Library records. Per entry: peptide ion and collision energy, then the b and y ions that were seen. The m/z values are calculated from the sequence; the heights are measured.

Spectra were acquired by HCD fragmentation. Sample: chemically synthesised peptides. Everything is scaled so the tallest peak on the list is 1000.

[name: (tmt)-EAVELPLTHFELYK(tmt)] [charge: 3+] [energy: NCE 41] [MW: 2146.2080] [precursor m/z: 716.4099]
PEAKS
- 359.2128 140 b1
- 376.2757 330 y1
- 430.2499 230 b2
- 529.3184 290 b3
- 533.3002 40 y6 2+
- 539.3391 350 y2
- 610.3478 20 b9 2+
- 640.3660 10 y8 2+
- 652.4232 230 y3
- 658.3609 1000 b4
- 683.8820 10 b10 2+
- 688.8924 10 y9 2+
- 748.4033 20 b11 2+
- 771.4450 750 b5
- 781.4657 250 y4
- 868.4977 60 b6
- 928.5341 220 y5
- 981.5818 80 b7
- 1065.5930 70 y6
- 1082.6295 50 b8
- 1166.6407 20 y7

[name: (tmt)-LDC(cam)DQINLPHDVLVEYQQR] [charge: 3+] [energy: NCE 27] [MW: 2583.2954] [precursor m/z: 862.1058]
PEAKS
- 175.1190 70 y1
- 303.1775 30 y2
- 343.2543 60 b1
- 458.2812 130 b2
- 594.2994 190 y4
- 618.3119 40 b3
- 643.8280 180 y10 2+
- 692.3544 1000 y11 2+
- 718.3637 170 b10 2+
- 723.3420 220 y5
- 733.3388 260 b4
- 748.8964 100 y12 2+
- 775.8772 390 b11 2+
- 805.9179 60 y13 2+
- 822.4105 260 y6
- 825.4114 350 b12 2+
- 861.3974 410 b5
- 881.9534 220 b13 2+
- 926.4892 80 y15 2+
- 931.4876 70 b14 2+
- 935.4945 270 y7
- 974.4814 140 b6
- 996.0089 80 b15 2+
- 1034.5629 160 y8
- 1064.0181 30 y17 2+
- 1077.5405 20 b16 2+
- 1088.5244 300 b7
- 1121.5315 10 y18 2+
- 1141.5698 20 b17 2+
- 1149.5898 200 y9
- 1201.6084 360 b8
- 1205.5991 20 b18 2+
- 1286.6488 90 y10
- 1383.7015 300 y11

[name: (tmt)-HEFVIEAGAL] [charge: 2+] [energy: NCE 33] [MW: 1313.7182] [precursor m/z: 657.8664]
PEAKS
- 132.1019 140 y1
- 203.1390 140 y2
- 260.1605 40 y3
- 331.1976 40 y4
- 367.2291 50 b1
- 428.2499 370 b5 2+
- 460.2402 10 y5
- 492.7712 1000 b6 2+
- 496.2717 110 b2
- 528.2898 400 b7 2+
- 556.8005 300 b8 2+
- 643.3401 300 b3
- 742.4086 780 b4
- 855.4926 290 b5
- 984.5352 200 b6
- 1055.5723 70 b7
- 1112.5938 80 b8
- 1183.6309 30 b9

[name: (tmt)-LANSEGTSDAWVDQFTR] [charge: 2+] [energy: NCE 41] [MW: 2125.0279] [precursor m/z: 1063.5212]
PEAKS
- 175.1190 550 y1
- 276.1666 100 y2
- 343.2543 1000 b1
- 414.2914 330 b2
- 423.2350 70 y3
- 528.3343 300 b3
- 551.2936 590 y4
- 615.3663 130 b4
- 666.3206 70 y5
- 744.4089 160 b5
- 765.3890 30 y6
- 801.4304 120 b6
- 902.4781 50 b7
- 951.4683 30 y7
- 989.5101 30 b8
- 1022.5054 170 y8
- 1104.5371 290 b9
- 1175.5742 70 b10
- 1224.5643 20 y10

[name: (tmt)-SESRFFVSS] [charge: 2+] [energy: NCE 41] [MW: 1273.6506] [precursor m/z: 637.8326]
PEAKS
- 106.0499 125 y1
- 193.0819 375 y2
- 292.1503 31 y3
- 317.2022 312 b1
- 345.1926 1000 b4 2+
- 418.7268 219 b5 2+
- 446.2448 875 b2
- 492.2610 438 b6 2+
- 533.2769 531 b3
- 541.7952 188 b7 2+
- 585.3113 281 b8 2+
- 689.3780 62 b4
- 742.3882 281 y6
- 829.4203 812 y7
- 836.4464 62 b5
- 958.4629 219 y8
- 983.5148 156 b6